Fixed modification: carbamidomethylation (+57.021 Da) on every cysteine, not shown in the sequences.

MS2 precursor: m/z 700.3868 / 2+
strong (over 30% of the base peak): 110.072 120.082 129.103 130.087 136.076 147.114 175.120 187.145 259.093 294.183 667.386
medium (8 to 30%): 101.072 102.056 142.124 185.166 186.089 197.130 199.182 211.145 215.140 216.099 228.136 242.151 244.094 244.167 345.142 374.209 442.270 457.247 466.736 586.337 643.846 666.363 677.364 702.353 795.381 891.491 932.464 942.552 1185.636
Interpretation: ITNEFKPLYFK
Confidence in the match: 99%
PTMs: none | Molecular formula: C69H102N14O17 | Calculated mass: 1398.7547 Da | Protein: Uncharacterized protein (CAALFM_C113790CA, Q5AKW1) | Location: 34-44 | Taxon: Candida albicans | Order not fixed by the main ion series: N3-E4, F5-K6, P7-L8
Labelled peaks:
129.10 y(1)-H2O
120.08 Imm-F
147.11 y(1)
667.39 y(5)
136.08 Imm-Y
187.15 a(2)
294.18 y(2)
130.09 y(1)-NH3
215.14 b(2)
216.10 internal-TN
244.09 internal-NE
197.13 b(2)-H2O
643.85 y(10)^2
374.21 internal-PLY
102.06 Imm-E
211.15 internal-PL
1185.64 y(9)
457.25 y(3)
942.55 y(7)
345.14 internal-TNE

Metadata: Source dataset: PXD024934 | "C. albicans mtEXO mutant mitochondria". Sample: Candida albicans. Recorded for this sample: material: isolated mitochondria; extract: FASP trypsin digest. Cleaved with trypsin. How were the spectra acquired? On LTQ Orbitrap Elite, using HCD.